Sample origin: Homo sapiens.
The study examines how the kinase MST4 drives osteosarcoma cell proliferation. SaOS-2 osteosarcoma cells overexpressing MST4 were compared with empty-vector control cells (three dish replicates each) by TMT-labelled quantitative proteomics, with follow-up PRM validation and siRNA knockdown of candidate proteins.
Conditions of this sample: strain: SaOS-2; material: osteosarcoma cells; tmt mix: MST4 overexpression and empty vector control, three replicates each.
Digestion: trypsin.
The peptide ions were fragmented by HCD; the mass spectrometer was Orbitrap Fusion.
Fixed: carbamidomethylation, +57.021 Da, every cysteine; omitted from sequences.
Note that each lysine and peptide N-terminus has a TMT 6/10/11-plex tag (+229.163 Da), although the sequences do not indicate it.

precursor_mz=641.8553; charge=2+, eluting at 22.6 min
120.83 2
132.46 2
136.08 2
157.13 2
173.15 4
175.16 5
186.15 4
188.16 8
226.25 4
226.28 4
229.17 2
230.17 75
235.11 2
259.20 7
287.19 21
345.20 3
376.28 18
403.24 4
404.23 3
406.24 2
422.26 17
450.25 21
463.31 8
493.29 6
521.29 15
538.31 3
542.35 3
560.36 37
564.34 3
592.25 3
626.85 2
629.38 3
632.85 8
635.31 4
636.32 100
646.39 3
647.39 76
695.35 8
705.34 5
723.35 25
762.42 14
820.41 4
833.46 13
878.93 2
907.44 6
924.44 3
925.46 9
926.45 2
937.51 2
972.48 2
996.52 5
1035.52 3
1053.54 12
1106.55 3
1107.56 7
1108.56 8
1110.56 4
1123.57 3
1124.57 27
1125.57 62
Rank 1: GYADSPSK
P(correct): 99%
Mods: only the fixed ones | Formula: C51[13C]8H93N11[15N]2O18 | Calculated mass: 1281.6971 Da | Share of listed intensity explained: 69% | Bond coverage: 7 of 7 | Organism: Homo sapiens | Neutral mass: 1281.696 Da
Fragment matches:
636.32	b4+
647.39	y4+
230.17	tag ion
560.36	y3+
723.35	b5+
287.19	b1+
450.25	b2+
376.28	y1+
422.26	a2+
521.29	b3+
762.42	y5+
833.46	y6+
632.85	parent-H2O++
463.31	y2+
695.35	a5+
259.20	a1+
493.29	a3+
907.44	b7+
705.34	b5-H2O+
996.52	y7+
820.41	b6+
629.38	y4-H2O+
542.35	y3-H2O+
136.08	imm Y